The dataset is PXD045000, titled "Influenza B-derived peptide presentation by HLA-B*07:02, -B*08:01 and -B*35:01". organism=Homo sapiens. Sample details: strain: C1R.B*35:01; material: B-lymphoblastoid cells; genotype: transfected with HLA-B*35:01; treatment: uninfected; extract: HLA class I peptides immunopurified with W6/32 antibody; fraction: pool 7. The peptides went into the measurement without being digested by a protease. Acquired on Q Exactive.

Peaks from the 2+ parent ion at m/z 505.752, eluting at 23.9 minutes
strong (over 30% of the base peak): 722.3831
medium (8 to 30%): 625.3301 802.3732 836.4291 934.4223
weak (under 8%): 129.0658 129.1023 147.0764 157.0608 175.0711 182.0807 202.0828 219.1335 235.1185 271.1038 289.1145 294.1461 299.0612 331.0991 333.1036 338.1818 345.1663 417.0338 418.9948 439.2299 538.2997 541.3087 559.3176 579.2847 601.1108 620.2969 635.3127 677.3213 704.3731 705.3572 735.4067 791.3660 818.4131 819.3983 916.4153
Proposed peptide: SSNPSVTRY (prob. 0.99)
Chemical formula: C42H67N13O16; Calculated mass: 1009.4829 Da; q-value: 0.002; From protein: B-cell receptor CD22 (CD22, P20273); Residues: 446-454; Organism: Homo sapiens; Order not shown by the fragments: none
Fragment ions: a2 = 147.08, b2-H2O = 157.06, b2 = 175.07, y1 = 182.08, internal SN = 202.08, b3-H2O = 271.10, b3 = 289.11, y2 = 338.18, y3 = 439.23, y4 = 538.30, internal PSVTR = 541.31, y5 = 625.33, y6-H2O = 704.37, y6-NH3 = 705.36, y6 = 722.38, y7-H2O = 818.41, y7-NH3 = 819.40, y7 = 836.43